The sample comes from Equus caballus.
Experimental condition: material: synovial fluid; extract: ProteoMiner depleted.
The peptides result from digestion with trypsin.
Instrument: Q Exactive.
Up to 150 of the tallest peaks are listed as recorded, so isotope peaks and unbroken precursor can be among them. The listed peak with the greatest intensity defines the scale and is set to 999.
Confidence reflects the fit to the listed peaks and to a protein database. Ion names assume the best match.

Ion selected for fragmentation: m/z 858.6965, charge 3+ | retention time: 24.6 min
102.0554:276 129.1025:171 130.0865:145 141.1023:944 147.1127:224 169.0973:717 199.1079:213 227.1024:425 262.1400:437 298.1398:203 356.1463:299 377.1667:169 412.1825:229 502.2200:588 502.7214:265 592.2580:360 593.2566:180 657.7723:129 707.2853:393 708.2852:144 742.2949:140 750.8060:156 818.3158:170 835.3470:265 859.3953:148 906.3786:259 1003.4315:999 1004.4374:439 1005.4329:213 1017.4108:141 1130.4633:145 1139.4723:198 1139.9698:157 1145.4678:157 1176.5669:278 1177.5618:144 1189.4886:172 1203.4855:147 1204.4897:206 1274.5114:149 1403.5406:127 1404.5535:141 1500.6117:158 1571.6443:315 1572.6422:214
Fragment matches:
ion	m/z
imm E	102.0554
y1-H2O	129.1025
y1-NH3	130.0865
a2	141.1023
y1	147.1127
b2	169.0973
PE-CO internal	199.1079
PE internal	227.1024
y2	262.1400
b3	298.1398
PEE internal	356.1463
y3	377.1667
PAQD internal	412.1825
y9(2+)	502.2200
y9(2+) isotope	502.7214
y5	592.2580
y5 isotope	593.2566
b12(2+)	657.7723
y6	707.2853
y6 isotope	708.2852
y7-NH3	818.3158
y7	835.3470
y8	906.3786
y9	1003.4315
y9 isotope	1004.4374
y9 2nd isotope	1005.4329
y21-NH3(2+)	1130.4633
y11	1189.4886
y22(2+)	1203.4855
b15	1571.6443
b15 isotope	1572.6422
Ranked matches:
- APEETEERAGDEAGEPAQDSQDDK, probability 0.99
Molecular formula: C101H156N30O49 | Precursor mass error: +1.5 ppm | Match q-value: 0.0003 | Taxon: Equus caballus | Neutral mass: 2573.068 Da